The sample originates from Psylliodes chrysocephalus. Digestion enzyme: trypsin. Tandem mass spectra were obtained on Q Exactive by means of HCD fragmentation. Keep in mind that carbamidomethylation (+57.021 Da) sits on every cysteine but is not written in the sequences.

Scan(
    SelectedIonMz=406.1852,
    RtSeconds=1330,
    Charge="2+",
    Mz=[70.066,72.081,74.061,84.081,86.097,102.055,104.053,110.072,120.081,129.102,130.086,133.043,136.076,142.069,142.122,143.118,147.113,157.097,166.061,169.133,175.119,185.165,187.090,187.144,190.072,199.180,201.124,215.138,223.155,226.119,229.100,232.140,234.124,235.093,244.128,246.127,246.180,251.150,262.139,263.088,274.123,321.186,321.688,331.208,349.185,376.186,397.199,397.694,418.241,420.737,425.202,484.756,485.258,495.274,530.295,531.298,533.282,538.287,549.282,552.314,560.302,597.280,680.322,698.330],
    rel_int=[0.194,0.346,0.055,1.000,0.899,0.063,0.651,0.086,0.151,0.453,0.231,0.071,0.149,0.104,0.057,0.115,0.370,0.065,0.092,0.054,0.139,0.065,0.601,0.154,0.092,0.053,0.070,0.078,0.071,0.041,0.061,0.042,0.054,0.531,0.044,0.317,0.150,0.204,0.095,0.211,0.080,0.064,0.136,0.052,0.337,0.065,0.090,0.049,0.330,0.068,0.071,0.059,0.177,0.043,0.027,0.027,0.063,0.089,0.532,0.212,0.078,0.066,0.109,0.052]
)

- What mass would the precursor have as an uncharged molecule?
  That works out to 810.356 Da: (m/z − 1.00728) × 2.

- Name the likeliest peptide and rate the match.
  MMMSVGR 99%

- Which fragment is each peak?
  72.081,imm. V
104.053,imm. M
175.119,y1
226.119,int(SVG-H2O)
232.140,y2
235.093,a2
244.128,int(SVG)
263.088,b2
331.208,y3
418.241,y4
549.282,y5
680.322,y6

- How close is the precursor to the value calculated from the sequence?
  Theory gives m/z 406.1848; the error is then +1.0 ppm.

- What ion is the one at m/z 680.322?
  It is y6 at m/z 680.322: the last 6 residues (MMSVGR), charge 1+.

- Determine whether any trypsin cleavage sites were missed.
  The peptide contains none.

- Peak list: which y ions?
  y1, y2, y3, y4, y5 and y6.